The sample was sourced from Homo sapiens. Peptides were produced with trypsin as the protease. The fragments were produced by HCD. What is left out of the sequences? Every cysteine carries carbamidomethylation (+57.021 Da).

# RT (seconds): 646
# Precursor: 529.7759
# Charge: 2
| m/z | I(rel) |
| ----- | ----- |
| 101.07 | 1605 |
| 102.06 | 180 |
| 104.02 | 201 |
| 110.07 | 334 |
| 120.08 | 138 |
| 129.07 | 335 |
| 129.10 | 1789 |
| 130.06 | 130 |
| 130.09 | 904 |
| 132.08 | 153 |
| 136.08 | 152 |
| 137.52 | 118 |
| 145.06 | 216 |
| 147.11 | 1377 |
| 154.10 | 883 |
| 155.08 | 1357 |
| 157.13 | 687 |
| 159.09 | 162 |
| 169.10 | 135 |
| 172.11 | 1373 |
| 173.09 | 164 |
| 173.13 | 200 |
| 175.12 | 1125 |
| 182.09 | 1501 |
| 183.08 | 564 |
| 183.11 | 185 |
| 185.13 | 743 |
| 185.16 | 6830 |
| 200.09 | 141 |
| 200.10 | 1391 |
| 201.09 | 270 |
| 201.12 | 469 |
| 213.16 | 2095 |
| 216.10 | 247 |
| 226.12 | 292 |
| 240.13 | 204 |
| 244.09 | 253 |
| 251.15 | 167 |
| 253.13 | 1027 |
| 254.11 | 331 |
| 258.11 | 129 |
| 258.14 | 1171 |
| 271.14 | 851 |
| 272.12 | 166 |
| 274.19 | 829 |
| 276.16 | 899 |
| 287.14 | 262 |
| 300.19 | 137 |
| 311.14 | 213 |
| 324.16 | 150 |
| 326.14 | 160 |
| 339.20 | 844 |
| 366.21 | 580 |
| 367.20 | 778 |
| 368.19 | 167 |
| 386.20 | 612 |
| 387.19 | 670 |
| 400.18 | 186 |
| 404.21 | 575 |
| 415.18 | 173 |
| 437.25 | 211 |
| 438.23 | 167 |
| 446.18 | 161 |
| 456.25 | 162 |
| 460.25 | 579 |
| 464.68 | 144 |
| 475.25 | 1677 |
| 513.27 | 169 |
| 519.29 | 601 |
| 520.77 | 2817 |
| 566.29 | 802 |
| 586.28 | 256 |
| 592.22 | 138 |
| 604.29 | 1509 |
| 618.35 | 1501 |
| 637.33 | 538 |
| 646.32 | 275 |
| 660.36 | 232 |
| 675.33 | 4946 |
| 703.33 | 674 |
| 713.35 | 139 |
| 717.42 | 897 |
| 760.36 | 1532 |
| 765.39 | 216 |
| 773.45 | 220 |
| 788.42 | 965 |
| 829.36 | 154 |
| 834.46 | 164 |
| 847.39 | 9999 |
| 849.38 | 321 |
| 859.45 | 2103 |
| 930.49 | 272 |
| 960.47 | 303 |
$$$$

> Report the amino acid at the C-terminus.
The residue is lysine (K).

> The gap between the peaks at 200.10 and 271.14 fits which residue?
Gap 71.04: alanine (A), residue mass 71.04.

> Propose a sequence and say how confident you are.
QAALAEAQEK (secure)

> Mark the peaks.
ion	m/z
y6	675.33
precursor-H2O^2	520.77
y8	859.45
y1-H2O	129.10
y4	475.25
a1	101.07
y5	604.29
b2-H2O	182.09
b2	200.10
y1	147.11
a2	172.11
y2-H2O	258.14
b3-H2O	253.13
y7	788.42
y1-NH3	130.09
y2	276.16
b3	271.14
b6-H2O	566.29
b4-NH3	367.20
internal-AL	185.13
internal-AL-CO	157.13
y3-NH3	387.19
y3-H2O	386.20
b4-H2O	366.21
y3	404.21
b2-NH3	183.08
b7-H2O	637.33
b3-NH3	254.11
y9	930.49
internal-AE	201.09
y5-H2O	586.28
b8-H2O	765.39
b5-H2O	437.25
E immonium	102.06
b5-NH3	438.23
internal-AEA	272.12
internal-AE-CO	173.09
internal-QE	258.11

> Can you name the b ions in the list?
b2 and b3.

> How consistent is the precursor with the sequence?
m/z (calc) = 529.7775; error = -3.0 ppm.